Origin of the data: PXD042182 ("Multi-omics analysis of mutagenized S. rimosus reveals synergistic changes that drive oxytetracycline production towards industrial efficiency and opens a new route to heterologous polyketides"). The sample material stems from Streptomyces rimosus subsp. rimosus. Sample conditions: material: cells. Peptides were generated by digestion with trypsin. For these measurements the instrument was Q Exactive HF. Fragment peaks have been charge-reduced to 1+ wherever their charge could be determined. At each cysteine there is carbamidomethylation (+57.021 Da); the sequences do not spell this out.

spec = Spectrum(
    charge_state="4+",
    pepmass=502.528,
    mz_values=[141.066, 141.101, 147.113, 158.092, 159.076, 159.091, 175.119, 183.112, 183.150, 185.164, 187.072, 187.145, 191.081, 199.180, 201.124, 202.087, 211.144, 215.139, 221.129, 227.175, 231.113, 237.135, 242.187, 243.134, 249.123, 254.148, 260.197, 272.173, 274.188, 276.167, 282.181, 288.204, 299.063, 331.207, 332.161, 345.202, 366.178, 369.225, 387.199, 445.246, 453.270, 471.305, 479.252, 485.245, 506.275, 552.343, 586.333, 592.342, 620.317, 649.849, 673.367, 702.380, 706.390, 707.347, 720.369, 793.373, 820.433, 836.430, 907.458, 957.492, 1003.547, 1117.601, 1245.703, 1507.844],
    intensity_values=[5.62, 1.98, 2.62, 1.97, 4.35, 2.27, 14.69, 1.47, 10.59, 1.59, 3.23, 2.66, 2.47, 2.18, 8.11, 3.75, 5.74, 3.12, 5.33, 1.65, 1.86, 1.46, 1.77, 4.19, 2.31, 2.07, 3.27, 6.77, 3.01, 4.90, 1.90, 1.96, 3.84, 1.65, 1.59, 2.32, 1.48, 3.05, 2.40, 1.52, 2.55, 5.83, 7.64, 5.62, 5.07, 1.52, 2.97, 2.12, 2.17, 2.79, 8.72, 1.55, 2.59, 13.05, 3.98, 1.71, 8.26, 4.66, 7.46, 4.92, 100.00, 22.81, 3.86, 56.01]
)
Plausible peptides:
  ADLTFTLKPLAYSDAKPR | 99%
Elemental formula: C92H147N23O27 | Explained intensity: 22% | Bonds covered: 10 of 17 | Protein match: phospholipase C (plcN2, A0ABY3YY99) | Precursor neutral mass: 2006.083 Da | Residues whose order the peaks leave open: A1-D2, L3-L7, P9-L10, A15-K16
Peak annotations:
158.092 → y1-NH3
159.076 → a2
175.119 → y1
187.072 → b2
272.173 → y2
282.181 → internal-PLA
445.246 → internal-PLAY
471.305 → y4
586.333 → y5
673.367 → y6
702.380 → b13-H2O²⁺
836.430 → y7
907.458 → y8
1117.601 → y10
1245.703 → y11